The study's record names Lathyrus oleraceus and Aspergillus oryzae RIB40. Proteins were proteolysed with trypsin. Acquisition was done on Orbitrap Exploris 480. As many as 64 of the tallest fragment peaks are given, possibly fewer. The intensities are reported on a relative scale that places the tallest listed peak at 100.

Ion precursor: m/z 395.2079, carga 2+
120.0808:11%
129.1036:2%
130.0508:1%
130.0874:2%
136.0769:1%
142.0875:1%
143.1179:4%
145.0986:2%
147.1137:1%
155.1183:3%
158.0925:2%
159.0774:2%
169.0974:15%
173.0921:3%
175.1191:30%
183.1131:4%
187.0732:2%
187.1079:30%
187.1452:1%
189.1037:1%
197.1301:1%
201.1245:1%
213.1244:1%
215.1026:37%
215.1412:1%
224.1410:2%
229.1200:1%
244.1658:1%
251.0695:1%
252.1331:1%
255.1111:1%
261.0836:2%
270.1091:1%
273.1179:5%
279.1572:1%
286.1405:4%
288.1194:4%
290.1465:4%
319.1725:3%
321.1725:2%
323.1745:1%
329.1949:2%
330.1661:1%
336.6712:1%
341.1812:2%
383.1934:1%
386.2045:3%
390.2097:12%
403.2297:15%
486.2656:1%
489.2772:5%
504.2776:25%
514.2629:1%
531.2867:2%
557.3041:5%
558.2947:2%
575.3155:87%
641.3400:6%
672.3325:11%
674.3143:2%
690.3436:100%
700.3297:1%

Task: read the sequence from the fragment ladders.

For the precursor at m/z 395.2079 in charge state 2+, the neutral mass is 788.401 Da.

y series | from C-terminus | start H2O + H+ (19.018):
y1 175.1191: +156.1013 = R
y2 290.1465: +115.0274 = D
y3 403.2297: +113.0832 = L/I
y4 504.2776: +101.0479 = T
y5 575.3155: +71.0379 = A
y6 690.3436: +115.0281 = D
MH+ - last y ion: 99.06 = V

b ladder, starting at 1.007 for a proton, read from the N-terminus:
b2 215.1026: +214.0953 = maybe D + V; order not shown
b3 286.1405: +71.0379 = A

Peptide match VDATLDR; calc. mass 788.403 Da. The mass differences alone cannot distinguish L from I.

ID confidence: 99%
Assigned peaks:
175.1191: y1
290.1465: y2
403.2297: y3
504.2776: y4
575.3155: y5
690.3436: y6
215.1026: b2
286.1405: b3
158.0925: y1-NH3
273.1179: y2-NH3
486.2656: y4-H2O
557.3041: y5-H2O
558.2947: y5-NH3
279.1572: y5-H2O^2
672.3325: y6-H2O
336.6712: y6-H2O^2
187.1079: a2
386.2045: precursor-H2O^2
145.0986: int. AT-CO
159.0774: int. DA-CO
173.0921: int. AT
187.0732: int. DA
187.1452: int. TL-CO
197.1301: int. TL-H2O
201.1245: int. LD-CO
215.1412: int. TL
229.1200: int. LD
270.1091: int. DAT-H2O
288.1194: int. DAT
330.1661: int. TLD